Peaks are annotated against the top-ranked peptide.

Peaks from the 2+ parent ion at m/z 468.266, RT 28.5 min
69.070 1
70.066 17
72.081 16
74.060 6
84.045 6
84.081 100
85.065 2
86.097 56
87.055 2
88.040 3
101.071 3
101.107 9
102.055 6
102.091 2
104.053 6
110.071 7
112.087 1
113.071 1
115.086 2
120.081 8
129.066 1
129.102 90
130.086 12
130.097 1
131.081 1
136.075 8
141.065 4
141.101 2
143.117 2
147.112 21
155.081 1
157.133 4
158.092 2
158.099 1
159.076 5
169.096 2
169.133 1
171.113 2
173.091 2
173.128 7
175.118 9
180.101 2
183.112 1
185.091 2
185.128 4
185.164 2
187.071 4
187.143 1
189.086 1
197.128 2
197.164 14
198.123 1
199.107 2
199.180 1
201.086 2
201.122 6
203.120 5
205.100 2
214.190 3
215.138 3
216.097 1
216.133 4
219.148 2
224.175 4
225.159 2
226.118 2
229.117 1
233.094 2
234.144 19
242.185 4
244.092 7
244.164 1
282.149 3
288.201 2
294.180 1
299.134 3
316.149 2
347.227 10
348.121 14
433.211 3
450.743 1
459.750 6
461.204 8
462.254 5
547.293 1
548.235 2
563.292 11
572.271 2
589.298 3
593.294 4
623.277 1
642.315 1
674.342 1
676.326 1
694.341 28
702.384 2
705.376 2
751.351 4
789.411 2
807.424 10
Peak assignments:
* 84.081 = imm. K-NH3
* 129.102 = y1-H2O
* 86.097 = imm. L/I
* 694.341 = y6
* 147.112 = y1
* 234.144 = y2
* 348.121 = internal TMD
* 130.086 = y1-NH3
* 807.424 = y7
* 347.227 = y3
* 101.107 = a1
* 461.204 = internal ITMD
* 459.750 = precursor-NH3++
* 104.053 = imm. M
* 74.060 = imm. T
* 462.254 = y4
* 593.294 = y5
* 242.185 = b2
* 216.133 = y2-H2O
* 224.175 = b2-H2O
* 589.298 = b5
* 88.040 = imm. D
* 214.190 = a2
* 225.159 = b2-NH3
* 572.271 = b5-NH3
* 316.149 = internal DIS
* 702.384 = b6
* 789.411 = b7
* 676.326 = y6-H2O
Peptide: KITMDISK
Chance of being right: 99%
PTMs: none
Formula: C40H74N10O13S
Explained intensity: 64%
Bonds covered: 7 of 7
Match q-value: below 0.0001
Source protein: Galectin (LOC115597236, A0A671TPT3)
Precursor neutral mass: 934.517 Da

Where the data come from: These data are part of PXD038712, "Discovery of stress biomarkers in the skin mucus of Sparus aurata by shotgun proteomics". Source species: Sparus aurata. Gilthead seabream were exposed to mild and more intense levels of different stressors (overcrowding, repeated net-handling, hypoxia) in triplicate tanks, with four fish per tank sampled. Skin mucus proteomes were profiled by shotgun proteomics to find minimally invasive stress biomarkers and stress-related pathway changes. Sample conditions: material: skin mucus; treatment: hypoxia. Peptides were generated by digestion with trypsin. Acquired on Q Exactive.